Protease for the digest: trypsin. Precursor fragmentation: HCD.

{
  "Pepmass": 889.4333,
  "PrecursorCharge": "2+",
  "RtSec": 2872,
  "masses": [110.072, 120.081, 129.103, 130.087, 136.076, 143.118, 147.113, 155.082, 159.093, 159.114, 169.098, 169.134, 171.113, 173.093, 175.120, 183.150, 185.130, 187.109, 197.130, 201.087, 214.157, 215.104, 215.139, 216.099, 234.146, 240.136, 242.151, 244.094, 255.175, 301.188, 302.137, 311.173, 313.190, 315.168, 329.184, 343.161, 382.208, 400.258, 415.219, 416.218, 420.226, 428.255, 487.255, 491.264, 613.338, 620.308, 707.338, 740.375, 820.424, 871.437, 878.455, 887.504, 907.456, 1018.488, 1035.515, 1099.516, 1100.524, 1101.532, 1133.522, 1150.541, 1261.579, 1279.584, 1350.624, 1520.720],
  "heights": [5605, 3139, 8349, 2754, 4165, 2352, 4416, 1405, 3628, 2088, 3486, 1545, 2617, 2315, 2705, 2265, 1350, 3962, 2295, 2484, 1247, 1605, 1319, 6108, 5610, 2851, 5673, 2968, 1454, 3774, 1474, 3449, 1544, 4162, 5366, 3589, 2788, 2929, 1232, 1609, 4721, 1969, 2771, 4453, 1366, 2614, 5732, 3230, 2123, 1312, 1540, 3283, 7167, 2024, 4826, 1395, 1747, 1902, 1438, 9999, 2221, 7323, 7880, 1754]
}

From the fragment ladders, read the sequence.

The precursor sits at m/z 889.4333 with charge 2+, so the neutral mass is 1776.852 Da.

y series, C-terminal end first, starting from the mass of water plus a proton (19.018):
y1 147.113: +128.095 = K
y2 234.146: +87.033 = S
y3 420.226: +186.080 = W
y4 491.264: +71.038 = A
y5 620.308: +129.044 = E
y6 707.338: +87.030 = S
y7 820.424: +113.086 = L/I
y8 907.456: +87.032 = S
y9 1035.515: +128.059 = Q
y10 1150.541: +115.026 = possibly D
y11 1279.584: +129.043 = E
y12 1350.624: +71.040 = A
y14 1520.720: +170.096 = maybe A + V, or G + L/I; order not shown
From the last y ion up to MH+: 257.14 = maybe E + K, or R + T; order not shown

b series, N-terminal end first, starting from the mass of a proton (1.007):
b2 187.109: +186.102 = maybe S + V; order not shown
b(n) 315.168: +128.059 = maybe Q, or A + G; order not shown
b(n) 428.255: +113.087 = L/I

Between the cleavages of b 187.109 and y 1520.720, by the precursor mass: 71.04 = A
Between the cleavages of b 315.168 and y 1520.720, by the precursor mass: 57.02 = G

From these steps alone: [186.102 Da]AGLAE[115.026 Da]QSLSEAWSK. Read L as L or I.

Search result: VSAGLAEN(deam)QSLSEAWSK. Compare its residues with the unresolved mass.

- VS: calculated 186.100, observed 186.102
- N(deam): calculated 115.027, observed 115.026
Total: 1776.853 Da calculated, 1776.852 Da from the precursor.

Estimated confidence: 0.99
What each peak is: 129.103 (y1-H2O); 130.087 (y1-NH3); 143.118 (int. GL-CO); 147.113 (y1); 159.093 (Imm-W); 159.114 (a2); 169.098 (b2-H2O); 171.113 (int. GL); 173.093 (int. AE-CO); 185.130 (int. LA); 187.109 (b2); 201.087 (int. AE); 216.099 (int. QS); 234.146 (y2); 240.136 (b3-H2O); 242.151 (int. AGL); 244.094 (int. N(deam)Q); 311.173 (int. QSL-H2O); 313.190 (int. AGLA); 315.168 (b4); 329.184 (int. QSL); 400.258 (a5); 416.218 (int. QSLS); 420.226 (y3); 428.255 (b5); 491.264 (y4); 620.308 (y5); 707.338 (y6); 820.424 (y7); 907.456 (y8); 1018.488 (y9-NH3); 1035.515 (y9); 1133.522 (y10-NH3); 1150.541 (y10); 1261.579 (y11-H2O); 1279.584 (y11); 1350.624 (y12); 1520.720 (y14)